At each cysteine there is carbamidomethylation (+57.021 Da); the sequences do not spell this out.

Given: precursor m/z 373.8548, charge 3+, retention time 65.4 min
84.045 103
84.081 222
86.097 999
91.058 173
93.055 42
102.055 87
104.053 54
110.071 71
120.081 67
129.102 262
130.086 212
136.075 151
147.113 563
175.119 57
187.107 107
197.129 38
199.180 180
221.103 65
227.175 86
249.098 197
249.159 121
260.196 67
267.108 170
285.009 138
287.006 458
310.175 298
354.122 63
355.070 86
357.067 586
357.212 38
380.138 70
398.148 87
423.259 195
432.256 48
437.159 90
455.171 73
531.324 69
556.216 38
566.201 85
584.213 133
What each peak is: 84.05 (Imm-E-H2O), 84.08 (Imm-K-NH3), 86.10 (Imm-L/I), 102.06 (a1), 104.05 (Imm-M), 110.07 (Imm-H), 129.10 (y1-H2O), 130.09 (y1-NH3), 136.08 (Imm-Y), 147.11 (y1), 199.18 (IL-CO internal), 227.18 (IL internal), 249.10 (b2-H2O), 267.11 (b2), 310.18 (y2), 380.14 (b3-H2O), 398.15 (b3), 423.26 (y3), 437.16 (b4-H2O), 455.17 (b4), 556.22 (a5), 566.20 (b5-H2O), 584.21 (b5)
Peptide candidates: {"EHMGEILYK": 0.99}
Modifications: none
Mass error: -0.4 ppm
Matched intensity: 67%
Bonds covered: 7 of 8
Protein: V-type proton ATPase catalytic subunit A (Atp6v1a, P50516)
Neutral mass: 1118.543 Da
Stretches of unproven order: E1-H2

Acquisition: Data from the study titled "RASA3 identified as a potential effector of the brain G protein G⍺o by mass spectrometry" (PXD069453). Taxon: Mus musculus. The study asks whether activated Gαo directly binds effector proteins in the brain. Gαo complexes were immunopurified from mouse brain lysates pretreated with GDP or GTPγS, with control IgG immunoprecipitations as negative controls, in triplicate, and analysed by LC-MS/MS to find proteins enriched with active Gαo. The sample: material: whole brain lysate immunoprecipitate; treatment: anti-Gαo IP, GDP; dose: 100 µM nucleotide; extract: gel plug in-gel tryptic digest. Digested with trypsin. Which instrument and fragmentation? Q Exactive Plus and HCD.